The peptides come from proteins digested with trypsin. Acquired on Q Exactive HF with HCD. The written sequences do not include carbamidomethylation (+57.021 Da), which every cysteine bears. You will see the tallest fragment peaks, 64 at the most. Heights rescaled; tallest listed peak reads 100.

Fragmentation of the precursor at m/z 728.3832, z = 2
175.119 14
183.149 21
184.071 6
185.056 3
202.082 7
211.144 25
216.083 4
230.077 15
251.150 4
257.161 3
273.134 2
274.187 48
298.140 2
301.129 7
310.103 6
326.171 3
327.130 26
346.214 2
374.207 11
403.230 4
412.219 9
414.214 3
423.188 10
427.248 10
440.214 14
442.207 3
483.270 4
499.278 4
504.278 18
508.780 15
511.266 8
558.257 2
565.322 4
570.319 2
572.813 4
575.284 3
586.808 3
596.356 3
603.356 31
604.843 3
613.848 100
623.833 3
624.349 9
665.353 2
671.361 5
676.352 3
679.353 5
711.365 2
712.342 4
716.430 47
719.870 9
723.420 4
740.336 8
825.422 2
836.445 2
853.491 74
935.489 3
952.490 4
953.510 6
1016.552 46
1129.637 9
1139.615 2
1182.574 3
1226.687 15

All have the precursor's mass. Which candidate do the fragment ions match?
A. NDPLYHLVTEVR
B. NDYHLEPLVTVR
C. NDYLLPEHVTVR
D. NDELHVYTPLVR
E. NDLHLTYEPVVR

(A)

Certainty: 99%
Fragment ions:
y1: 175.119
int(PL-CO): 183.149
a2: 202.082
int(PL): 211.144
b2: 230.077
int(HL): 251.150
y2-NH3: 257.161
int(YH-CO): 273.134
y2: 274.187
int(YH): 301.129
b3-NH3: 310.103
int(DPL): 326.171
b3: 327.130
int(PLY): 374.207
y3: 403.230
a4: 412.219
int(LYH): 414.214
b4-NH3: 423.188
y7(2+): 427.248
b4: 440.214
y4: 504.278
y8(2+): 508.780
int(PLYH): 511.266
y9(2+): 565.322
y10-H2O(2+): 604.843
y10(2+): 613.848
int(PLYHL): 624.349
y11(2+): 671.361
a6: 712.342
y6: 716.430
p-NH3(2+): 719.870
int(PLYHLV): 723.420
b6: 740.336
y7: 853.491
b8: 952.490
y8: 1016.552
y9: 1129.637
b10: 1182.574
y10: 1226.687